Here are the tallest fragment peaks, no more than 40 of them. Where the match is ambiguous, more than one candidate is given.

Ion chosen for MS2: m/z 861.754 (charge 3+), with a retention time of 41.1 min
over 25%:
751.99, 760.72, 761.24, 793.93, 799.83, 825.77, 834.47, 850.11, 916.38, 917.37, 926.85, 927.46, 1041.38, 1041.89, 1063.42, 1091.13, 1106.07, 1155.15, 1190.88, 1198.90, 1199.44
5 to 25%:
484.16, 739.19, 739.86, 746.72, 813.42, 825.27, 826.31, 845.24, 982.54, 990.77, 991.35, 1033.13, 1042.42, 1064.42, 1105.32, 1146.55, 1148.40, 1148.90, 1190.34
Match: SVTDVTQNNFHNYFGGSEIVVAGK - 99%
Modifications: none; Formula: C114H171N31O38; Calculated mass: 2582.2401 Da; Bond coverage: 11 of 23; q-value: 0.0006
Labelled peaks:
484.16 b5-H2O
739.19 y14++
760.72 b13++
799.83 y22+++
825.27 b14-H2O++
834.47 b14++
845.24 b8
916.38 y10
917.37 y10 13C
926.85 y17++
1041.38 y19++
1063.42 y11
1064.42 y11 13C
1091.13 y20++
1105.32 b20++
1148.40 y21++
1155.15 b21++
1199.44 y22++

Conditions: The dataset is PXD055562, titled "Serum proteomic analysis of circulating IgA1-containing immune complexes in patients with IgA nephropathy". The origin of the sample is Homo sapiens. Sample details: material: blood serum; extract: monomeric IgA1 fraction. Digestion enzyme: trypsin. The data come from LTQ Orbitrap Velos. The fragment scans are low resolution (about ±0.5 m/z).